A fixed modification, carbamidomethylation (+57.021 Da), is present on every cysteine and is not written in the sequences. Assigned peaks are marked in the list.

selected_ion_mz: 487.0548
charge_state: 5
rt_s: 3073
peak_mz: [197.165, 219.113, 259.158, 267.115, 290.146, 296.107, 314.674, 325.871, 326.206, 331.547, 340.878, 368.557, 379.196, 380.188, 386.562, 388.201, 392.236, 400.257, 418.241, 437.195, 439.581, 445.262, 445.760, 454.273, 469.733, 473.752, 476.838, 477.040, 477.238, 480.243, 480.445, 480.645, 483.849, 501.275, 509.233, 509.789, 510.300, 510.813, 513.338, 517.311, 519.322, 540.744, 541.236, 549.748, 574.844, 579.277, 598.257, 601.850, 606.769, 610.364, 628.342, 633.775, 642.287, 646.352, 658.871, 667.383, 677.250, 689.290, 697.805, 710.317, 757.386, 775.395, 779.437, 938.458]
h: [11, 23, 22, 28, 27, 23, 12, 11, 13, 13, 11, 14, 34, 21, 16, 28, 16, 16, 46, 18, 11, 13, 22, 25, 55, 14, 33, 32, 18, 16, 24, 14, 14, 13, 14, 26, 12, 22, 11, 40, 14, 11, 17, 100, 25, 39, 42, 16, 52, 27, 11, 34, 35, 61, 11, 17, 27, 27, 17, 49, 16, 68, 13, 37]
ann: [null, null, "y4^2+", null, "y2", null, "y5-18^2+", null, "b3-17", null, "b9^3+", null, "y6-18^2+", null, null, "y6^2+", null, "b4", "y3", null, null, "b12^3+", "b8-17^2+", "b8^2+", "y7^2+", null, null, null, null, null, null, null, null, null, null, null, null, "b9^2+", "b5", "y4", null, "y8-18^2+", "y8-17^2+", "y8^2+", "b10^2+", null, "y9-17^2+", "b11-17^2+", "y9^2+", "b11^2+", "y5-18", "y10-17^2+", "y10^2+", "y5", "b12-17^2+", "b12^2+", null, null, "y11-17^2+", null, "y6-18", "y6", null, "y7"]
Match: KLTGIKHELQANCYEEVKDR (confidence 99%)
Elemental formula: C104H171N31O34S | Share of listed intensity explained: 62% | Bonds covered: 13 of 19 | Protein: Cofilin-1 (CFL1, P23528) | Position in protein: 127-146 | Neutral mass: 2430.238 Da

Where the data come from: The sample comes from Homo sapiens. Recorded for this sample: strain: HCT116; material: cultured cells; health: colorectal cancer; extract: HAMMOC TiO2 phosphopeptide enrichment; method: single-shot label-free LC-MS/MS, Q Exactive; peptide input: 500 µg. The protease here was trypsin. Fragmented by HCD.